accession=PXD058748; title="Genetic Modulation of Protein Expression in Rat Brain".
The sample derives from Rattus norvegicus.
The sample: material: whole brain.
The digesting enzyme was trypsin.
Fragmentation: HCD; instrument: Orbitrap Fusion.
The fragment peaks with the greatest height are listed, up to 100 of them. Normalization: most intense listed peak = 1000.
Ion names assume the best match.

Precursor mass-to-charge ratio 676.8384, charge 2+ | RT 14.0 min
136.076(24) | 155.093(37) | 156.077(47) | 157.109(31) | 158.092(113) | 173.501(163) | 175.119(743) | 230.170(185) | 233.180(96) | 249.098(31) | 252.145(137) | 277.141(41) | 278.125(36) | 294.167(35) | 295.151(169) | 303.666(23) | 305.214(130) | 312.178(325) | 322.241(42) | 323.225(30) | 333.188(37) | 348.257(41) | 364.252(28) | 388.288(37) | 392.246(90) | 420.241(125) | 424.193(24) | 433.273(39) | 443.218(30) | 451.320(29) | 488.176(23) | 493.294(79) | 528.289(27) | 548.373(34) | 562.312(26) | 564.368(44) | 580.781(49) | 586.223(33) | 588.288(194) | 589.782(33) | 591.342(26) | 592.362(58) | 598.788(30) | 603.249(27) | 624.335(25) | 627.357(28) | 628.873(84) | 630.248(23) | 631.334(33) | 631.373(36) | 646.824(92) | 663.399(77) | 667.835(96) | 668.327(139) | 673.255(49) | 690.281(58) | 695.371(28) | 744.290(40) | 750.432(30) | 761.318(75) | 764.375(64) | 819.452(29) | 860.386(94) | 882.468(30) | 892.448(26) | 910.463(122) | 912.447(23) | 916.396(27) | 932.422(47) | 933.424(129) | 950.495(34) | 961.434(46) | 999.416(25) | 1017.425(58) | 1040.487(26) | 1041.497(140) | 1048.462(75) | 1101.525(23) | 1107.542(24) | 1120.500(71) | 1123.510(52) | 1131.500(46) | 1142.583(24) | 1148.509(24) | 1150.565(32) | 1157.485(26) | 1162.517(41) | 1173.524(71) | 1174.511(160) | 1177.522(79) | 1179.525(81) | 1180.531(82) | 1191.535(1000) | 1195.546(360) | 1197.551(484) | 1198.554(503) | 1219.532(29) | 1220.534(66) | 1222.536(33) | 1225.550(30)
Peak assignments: y1 175.119, y2 312.178, y3 443.218, y4 603.249, y5 690.281, y6 761.318, y7 860.386, y8 961.434, b1 392.246, b2 493.294, b3 592.362, b4 663.399, b5 750.432, b6 910.463, b7 1041.497, b8^2 589.782, y1-H2O 157.109, y1-NH3 158.092, y2-H2O 294.167, y2-NH3 295.151, y4-NH3 586.223, y5-NH3 673.255, y6-NH3 744.290, b6-H2O 892.448, b8-H2O^2 580.781, a1 364.252, a3 564.368, a6 882.468, precursor-H2O^2 667.835, precursor-NH3^2 668.327, intact tag 305.214
Possible identities:
  (tmtpro)-STVASC(cam)MHR, 99%
Modifications: a TMTpro tag on the N-terminus and carbamidomethylation on C6 | Mass error: -2.9 ppm | Matched intensity: 34% | Protein match: Calcium/calmodulin-dependent protein kinase type II subunit alpha (Camk2a, P11275) | Location: 275-283 | Observed mass: 1351.662 Da
Further peaks fit a co-eluting peptide: (tmtpro)-DQTDFEHR/2 at m/z 676.33, with y4 588.288, b4 764.375, y7 932.422, b6 1040.487